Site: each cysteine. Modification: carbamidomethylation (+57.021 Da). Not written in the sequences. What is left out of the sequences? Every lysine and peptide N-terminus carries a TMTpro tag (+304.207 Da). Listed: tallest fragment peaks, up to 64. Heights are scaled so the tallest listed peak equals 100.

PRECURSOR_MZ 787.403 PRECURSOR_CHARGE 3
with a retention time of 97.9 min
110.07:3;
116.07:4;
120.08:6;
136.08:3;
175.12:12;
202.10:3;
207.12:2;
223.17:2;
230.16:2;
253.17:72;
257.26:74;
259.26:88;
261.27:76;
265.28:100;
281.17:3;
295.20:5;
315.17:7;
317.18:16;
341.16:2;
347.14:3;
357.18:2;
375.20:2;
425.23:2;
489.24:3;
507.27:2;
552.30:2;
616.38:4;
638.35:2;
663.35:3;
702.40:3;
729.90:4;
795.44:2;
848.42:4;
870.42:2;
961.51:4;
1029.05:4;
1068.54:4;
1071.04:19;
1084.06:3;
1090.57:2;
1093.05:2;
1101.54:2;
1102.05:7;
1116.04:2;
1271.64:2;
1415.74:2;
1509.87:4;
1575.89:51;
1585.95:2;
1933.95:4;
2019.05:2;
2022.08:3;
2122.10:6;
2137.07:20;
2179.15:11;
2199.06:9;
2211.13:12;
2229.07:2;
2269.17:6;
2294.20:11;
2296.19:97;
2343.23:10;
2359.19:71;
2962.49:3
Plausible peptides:
1. GWDQGLLGM[Oxidation]CEGEKR | uncertain
Fragment annotation: 663.35 b3+, 848.42 b5+, 961.51 b6+, 2122.10 b14-CH4SO+

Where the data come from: Species sampled: Cricetulus griseus. The sample: run type: fraction series; strain: CHO-K1 GS; material: cells; extract: tryptic peptides, high pH reversed-phase fraction; fraction: fraction 3. The peptides come from proteins digested with trypsin. Acquisition was done on timsTOF Pro.